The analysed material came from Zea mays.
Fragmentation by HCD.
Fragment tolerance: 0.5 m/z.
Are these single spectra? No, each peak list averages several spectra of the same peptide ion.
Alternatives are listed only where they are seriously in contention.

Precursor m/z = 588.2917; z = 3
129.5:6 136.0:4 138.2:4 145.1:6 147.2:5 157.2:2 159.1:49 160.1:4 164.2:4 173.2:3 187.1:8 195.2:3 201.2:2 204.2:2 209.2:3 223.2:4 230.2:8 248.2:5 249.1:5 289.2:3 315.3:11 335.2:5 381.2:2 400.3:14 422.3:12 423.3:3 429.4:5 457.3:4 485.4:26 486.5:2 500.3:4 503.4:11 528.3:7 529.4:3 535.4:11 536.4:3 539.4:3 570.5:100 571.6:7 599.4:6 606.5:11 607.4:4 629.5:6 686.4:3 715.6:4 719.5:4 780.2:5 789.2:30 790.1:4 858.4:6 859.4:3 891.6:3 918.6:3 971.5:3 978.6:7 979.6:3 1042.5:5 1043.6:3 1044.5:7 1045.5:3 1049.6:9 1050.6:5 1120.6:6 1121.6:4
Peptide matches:
1. SVFGDHAASGDLAISSTK 0.99
Mods: none; Order taken from the database: S1-V2, F3-D5, G10-D11
Identified fragments:
y1	147.2
y2	248.2
y3	335.2
y4	422.3
y5	535.4
y6	606.5
y7	719.5
y9	891.6
y10	978.6
y11	1049.6
y12	1120.6
y13++	629.5
y16++	789.2
b2	187.1
b11	1044.5
y2-H2O	230.2
b12-H2O++	570.5
a2	159.1
y4 M+1	423.3
y5 M+1	536.4
y6 M+1	607.4
y10 M+1	979.6
b11 M+1	1045.5
y11 M+1	1050.6
y12 M+1	1121.6